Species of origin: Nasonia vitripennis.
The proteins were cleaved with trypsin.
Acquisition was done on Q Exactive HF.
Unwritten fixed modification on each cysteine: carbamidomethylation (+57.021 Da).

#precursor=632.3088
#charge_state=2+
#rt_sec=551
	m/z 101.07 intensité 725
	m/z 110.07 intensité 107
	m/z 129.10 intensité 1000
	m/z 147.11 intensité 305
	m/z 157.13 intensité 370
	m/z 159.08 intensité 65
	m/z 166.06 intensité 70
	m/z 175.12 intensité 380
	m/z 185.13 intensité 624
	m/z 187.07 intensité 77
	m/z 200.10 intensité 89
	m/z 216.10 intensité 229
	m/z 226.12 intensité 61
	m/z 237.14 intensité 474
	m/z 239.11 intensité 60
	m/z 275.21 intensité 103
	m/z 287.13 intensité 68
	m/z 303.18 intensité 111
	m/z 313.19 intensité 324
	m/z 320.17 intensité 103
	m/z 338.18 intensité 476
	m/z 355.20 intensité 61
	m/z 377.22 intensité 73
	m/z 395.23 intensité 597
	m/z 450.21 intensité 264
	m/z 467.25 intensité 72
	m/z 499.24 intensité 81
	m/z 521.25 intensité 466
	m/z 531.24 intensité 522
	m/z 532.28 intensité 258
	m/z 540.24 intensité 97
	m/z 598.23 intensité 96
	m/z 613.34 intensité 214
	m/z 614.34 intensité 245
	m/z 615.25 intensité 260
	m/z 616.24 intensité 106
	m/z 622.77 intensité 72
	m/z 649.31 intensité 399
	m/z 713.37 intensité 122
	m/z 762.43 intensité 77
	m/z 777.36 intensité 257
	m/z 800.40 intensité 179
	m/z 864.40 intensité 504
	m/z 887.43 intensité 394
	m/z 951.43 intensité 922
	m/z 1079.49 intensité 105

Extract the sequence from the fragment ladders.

The precursor is at m/z 632.3088, its charge is 2+, and its neutral mass is 1262.603 Da.

y ladder as read from the C-terminus, with water plus a proton (19.018) as the base:
y1 175.12: +156.10 = R
y2 303.18: +128.06 = Q
y3 450.21: +147.03 = M(+15.99)
y4 521.25: +71.04 = A
y5 649.31: +128.06 = Q
y6 777.36: +128.05 = Q
y7 864.40: +87.04 = S
y8 951.43: +87.03 = S
y9 1079.49: +128.06 = Q
Step from the last y ion to MH+: 184.12 = a gap that may be A + L/I (this step gives no order)

b-ion ladder, read starting at the N-terminus, from a single proton (1.007):
b2 185.13: +184.12 = a gap that may be A + L/I (this step gives no order)
b3 313.19: +128.06 = Q

Reading, N- to C-terminus: <184.12>QSSQQAM[Oxidation]QR (unresolved stretches are given as masses).

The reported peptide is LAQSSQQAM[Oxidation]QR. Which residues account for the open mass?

184.12 = LA (calculated 184.121)
Calculated mass 1262.604 Da; observed 1262.603 Da.

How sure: 0.99
Peak annotations:
- y8, 951.43
- immonium Q, 101.07
- b2, 185.13
- y9-H2O^2+, 531.24
- y7, 864.40
- y4, 521.25
- y5, 649.31
- y8-CH4SO, 887.43
- y1, 175.12
- a2, 157.13
- b3, 313.19
- y3, 450.21
- y6, 777.36
- QS internal, 216.10
- y7-CH4SO, 800.40
- y6-CH4SO, 713.37
- y2, 303.18
- y9, 1079.49
- y9^2+, 540.24
- AQ internal, 200.10
- AQS internal, 287.13